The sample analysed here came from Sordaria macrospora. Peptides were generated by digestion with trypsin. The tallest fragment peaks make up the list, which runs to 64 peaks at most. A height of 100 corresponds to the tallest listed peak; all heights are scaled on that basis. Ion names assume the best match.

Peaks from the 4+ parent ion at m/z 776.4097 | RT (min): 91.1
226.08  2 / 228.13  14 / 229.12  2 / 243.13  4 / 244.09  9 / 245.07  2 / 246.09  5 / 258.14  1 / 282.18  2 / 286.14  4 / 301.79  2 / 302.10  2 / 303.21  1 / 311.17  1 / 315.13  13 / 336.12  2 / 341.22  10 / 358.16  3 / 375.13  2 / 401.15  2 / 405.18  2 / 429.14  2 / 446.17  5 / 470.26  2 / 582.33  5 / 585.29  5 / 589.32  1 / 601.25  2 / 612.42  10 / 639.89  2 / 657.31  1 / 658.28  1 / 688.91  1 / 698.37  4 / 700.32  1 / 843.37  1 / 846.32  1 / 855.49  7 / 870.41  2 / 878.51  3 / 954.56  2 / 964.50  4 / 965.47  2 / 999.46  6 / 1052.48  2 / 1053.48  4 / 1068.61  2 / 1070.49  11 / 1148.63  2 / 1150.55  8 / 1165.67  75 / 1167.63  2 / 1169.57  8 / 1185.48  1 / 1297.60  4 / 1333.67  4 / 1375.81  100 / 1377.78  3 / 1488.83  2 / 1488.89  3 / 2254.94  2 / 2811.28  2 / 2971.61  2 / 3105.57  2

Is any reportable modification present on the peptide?
No.

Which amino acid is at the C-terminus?
Lysine, symbol K.

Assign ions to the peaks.
226.08,internal-NE-H2O
228.13,b2
229.12,internal-DL
243.13,internal-IE
244.09,internal-NE
245.07,internal-ED
246.09,internal-MN
282.18,internal-AIP
286.14,internal-DLG
302.10,internal-GDE
303.21,y2
311.17,internal-PNV
315.13,internal-NEA
341.22,b3
358.16,internal-IED
375.13,internal-MNE
446.17,internal-MNEA
470.26,b4
585.29,b5
612.42,y5
639.89,y11++
698.37,b6
855.49,y7
870.41,b8
954.56,y8
999.46,b9
1052.48,b10-H2O
1053.48,b10-NH3
1068.61,y9
1070.49,b10
1148.63,y10-NH3
1165.67,y10
1169.57,b11
1375.81,y12
1488.89,y13

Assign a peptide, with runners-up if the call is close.
1) NLIEDLGDEAVMNEAIPLPNVNEPVLRK (prob. 99%)